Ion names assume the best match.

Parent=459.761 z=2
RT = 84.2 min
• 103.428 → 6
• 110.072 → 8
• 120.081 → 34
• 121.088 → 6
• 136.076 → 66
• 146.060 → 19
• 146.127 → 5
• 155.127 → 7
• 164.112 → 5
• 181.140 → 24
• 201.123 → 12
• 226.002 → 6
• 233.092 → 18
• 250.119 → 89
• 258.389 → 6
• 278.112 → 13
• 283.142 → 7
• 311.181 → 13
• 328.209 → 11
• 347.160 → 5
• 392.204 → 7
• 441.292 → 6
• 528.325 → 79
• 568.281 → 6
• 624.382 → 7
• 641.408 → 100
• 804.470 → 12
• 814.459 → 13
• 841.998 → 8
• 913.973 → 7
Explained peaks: imm F (120.08), imm Y (136.08), y1-NH3 (164.11), y1 (181.14), int(LS) (201.12), a2 (250.12), b2 (278.11), y2-NH3 (311.18), y2 (328.21), y3 (441.29), y4 (528.33), y5-NH3 (624.38), y5 (641.41), y6 (804.47)
Assignment: NYLSIFR[Label:13C(6)]
ID confidence: 99%
Alternative assignments: none close
PTMs: a heavy SILAC label on R7
Elemental formula: C37[13C]6H65N11O11
Bond coverage: 6 of 6
Source protein: Calpain-1 catalytic subunit (CAPN1, P07384)
Organism: Homo sapiens
Neutral mass: 917.507 Da
Stretches of unproven order: none

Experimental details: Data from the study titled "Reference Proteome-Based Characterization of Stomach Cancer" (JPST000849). This sample is of Homo sapiens origin. Conditions of this sample: strain: SNU-1; material: cells; health: stomach cancer; fraction: fraction 7. The proteins underwent trypsin digestion. Instrument: Q Exactive; fragmentation: HCD.